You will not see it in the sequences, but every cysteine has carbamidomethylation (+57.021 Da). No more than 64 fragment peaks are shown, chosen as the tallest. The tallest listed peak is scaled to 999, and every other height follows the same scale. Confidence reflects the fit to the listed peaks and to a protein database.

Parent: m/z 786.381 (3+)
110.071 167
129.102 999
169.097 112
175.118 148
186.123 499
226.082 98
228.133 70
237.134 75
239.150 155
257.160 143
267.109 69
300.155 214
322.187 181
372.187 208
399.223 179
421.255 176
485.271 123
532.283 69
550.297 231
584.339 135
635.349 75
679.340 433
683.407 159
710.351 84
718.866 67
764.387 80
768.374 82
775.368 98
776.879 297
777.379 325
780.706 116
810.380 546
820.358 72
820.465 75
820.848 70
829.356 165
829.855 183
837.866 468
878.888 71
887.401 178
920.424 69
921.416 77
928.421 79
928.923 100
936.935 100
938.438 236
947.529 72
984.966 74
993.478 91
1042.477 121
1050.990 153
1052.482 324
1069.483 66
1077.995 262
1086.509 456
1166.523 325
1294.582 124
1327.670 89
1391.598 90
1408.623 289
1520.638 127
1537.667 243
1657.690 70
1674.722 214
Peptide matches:
- GKADIVVHENQNNQMEEVFR (high, 99%)
Modifications: none | Calculated mass: 2356.1230 Da | Share of listed intensity explained: 78% | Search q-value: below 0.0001 | Order not fixed by the main ion series: G1-K2
Labelled peaks: y6 810.380, b2 186.123, y13++ 837.866, y18++ 1086.509, y5 679.340, y9 1166.523, y8 1052.482, y11 1408.623, y18-NH3++ 1077.995, y12 1537.667, y7 938.438, y4 550.297, y13 1674.722, internal ADI 300.155, b4 372.187, y13-NH3++ isotope 829.855, y2 322.187, internal ADIV 399.223, y14++ 887.401, y3 421.255, imm(H) 110.071, y13-NH3++ 829.356, b7 683.407, b3-H2O 239.150, y17++ 1050.990, y1 175.118, b3 257.160, b6 584.339, y12-NH3 1520.638, y10 1294.582, b5 485.271, y17-NH3++ 1042.477, prec-NH3+++ 780.706, b2-NH3 169.097, y15++ 936.935, y15-NH3++ isotope 928.923, y16++ 993.478, y11-NH3 1391.598, b13++ 710.351, y15-NH3++ 928.421, y7-NH3 921.416, internal VH 237.134, b8 820.465, y16-NH3++ 984.966, y14-NH3++ 878.888, y13-NH3 1657.690, b10++ 532.283, y7-H2O 920.424, internal HE 267.109

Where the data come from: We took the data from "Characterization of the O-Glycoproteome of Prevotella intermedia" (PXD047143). Organism of origin: Prevotella intermedia ATCC 25611 = DSM 20706. Experimental condition: strain: ATCC 25611. Digestion: trypsin. Recorded on Orbitrap Fusion Lumos.